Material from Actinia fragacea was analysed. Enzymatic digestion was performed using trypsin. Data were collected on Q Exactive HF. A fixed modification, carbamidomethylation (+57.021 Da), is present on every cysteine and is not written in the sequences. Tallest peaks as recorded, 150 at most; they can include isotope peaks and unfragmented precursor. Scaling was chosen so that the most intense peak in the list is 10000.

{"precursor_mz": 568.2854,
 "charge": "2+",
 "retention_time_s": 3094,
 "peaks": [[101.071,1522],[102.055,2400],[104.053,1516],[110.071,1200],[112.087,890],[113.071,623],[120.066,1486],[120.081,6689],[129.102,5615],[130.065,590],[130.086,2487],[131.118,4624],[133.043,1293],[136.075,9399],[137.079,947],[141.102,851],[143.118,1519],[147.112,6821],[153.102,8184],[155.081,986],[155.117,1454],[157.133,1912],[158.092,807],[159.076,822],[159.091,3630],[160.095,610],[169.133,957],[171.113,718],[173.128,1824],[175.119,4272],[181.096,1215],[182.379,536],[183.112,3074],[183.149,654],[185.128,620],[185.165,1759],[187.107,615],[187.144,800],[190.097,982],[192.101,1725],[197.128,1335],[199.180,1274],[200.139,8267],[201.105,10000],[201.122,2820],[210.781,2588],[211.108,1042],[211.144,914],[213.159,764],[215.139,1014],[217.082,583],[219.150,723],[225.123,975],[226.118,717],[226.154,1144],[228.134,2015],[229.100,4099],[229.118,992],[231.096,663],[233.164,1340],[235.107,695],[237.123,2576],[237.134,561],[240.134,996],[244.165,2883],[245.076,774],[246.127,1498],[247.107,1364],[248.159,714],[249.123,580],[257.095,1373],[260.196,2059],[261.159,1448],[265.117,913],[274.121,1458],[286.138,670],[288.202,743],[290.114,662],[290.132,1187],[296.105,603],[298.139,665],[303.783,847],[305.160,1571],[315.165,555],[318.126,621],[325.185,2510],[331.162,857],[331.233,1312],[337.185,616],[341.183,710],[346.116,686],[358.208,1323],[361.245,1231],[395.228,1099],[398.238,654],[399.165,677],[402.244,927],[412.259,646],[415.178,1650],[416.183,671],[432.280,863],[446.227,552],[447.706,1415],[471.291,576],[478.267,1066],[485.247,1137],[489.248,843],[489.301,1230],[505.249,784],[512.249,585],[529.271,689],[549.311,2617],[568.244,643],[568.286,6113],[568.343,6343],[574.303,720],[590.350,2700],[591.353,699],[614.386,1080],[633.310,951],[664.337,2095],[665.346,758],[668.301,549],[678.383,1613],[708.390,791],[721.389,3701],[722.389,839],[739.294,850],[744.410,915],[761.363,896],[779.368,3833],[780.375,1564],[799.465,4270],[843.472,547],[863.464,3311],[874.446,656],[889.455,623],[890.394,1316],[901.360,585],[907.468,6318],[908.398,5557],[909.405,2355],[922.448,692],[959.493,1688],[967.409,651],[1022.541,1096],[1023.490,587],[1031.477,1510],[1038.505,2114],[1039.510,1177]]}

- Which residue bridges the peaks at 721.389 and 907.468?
  Gap of 186.079 observed, consistent with residue mass 186.079 for tryptophan (W).

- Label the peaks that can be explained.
  - 147.112: y1
- 260.196: y2
- 361.245: y3
- 432.280: y4
- 489.301: y5
- 590.350: y6
- 721.389: y7
- 907.468: y8
- 1038.505: y9
- 229.100: b2
- 415.178: b3
- 129.102: y1-H2O
- 130.086: y1-NH3
- 471.291: y5-H2O
- 889.455: y8-H2O
- 201.105: a2
- 568.286: precursor²⁺
- 290.114: int. MTG
- 331.162: int. TGAT
- 104.053: M immonium
- 159.091: W immonium
- 160.095: W immonium iso1
- 416.183: b3 iso1
- 591.353: y6 iso1
- 722.389: y7 iso1
- 1039.510: y9 iso1

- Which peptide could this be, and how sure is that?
  - PMWMTGATLK - high

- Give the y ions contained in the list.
  y1, y2, y3, y4, y5, y6, y7, y8 and y9.

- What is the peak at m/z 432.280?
  Peak m/z 432.280 -> y4: the last 4 residues (ATLK), charge 1+.

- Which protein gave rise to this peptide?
  Glyoxylate reductase/hydroxypyruvate reductase (LOC116287637, A0A6P8H3Z9, Actinia tenebrosa), residues 138 to 147.